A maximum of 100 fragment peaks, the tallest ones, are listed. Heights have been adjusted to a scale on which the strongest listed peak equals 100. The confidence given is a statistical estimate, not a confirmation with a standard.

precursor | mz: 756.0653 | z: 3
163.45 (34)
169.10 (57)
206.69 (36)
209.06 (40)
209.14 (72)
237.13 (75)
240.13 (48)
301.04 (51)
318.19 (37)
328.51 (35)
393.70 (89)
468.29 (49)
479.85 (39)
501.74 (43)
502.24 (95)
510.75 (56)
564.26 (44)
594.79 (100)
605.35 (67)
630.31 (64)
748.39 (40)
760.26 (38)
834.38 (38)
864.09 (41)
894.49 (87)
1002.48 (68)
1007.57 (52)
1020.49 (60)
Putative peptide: HVVHPTDFSPAALAAFHHALK [90%]
Modified residues: none | Precursor error: -2.9 ppm | Explained intensity: 66% | Bond coverage: 8 of 20 | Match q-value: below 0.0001
Annotated peaks: 594.79 -> b11²⁺, 393.70 -> b7²⁺, 894.49 -> y8, 237.13 -> b2, 209.14 -> a2, 1002.48 -> b9-H2O, 605.35 -> y5, 630.31 -> b12²⁺, 1020.49 -> b9, 169.10 -> internal PA, 510.75 -> b9²⁺, 1007.57 -> y9, 468.29 -> y4, 240.13 -> internal PAA, 501.74 -> b9-H2O²⁺, 318.19 -> b3-H2O

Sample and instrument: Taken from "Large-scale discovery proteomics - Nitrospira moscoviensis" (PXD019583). Species sampled: Nitrospira moscoviensis. Conditions of this sample: run type: fraction series; strain: M-1; genome: NZ_CP011801.1; material: cells; medium: NOB mineral salts medium with nitrite; setting: membrane bioreactor, steady state; extract: soluble protein fraction, high pH reversed-phase fractionated; fraction: high pH fraction 8. The digest was prepared with trypsin. These spectra were measured on Q Exactive.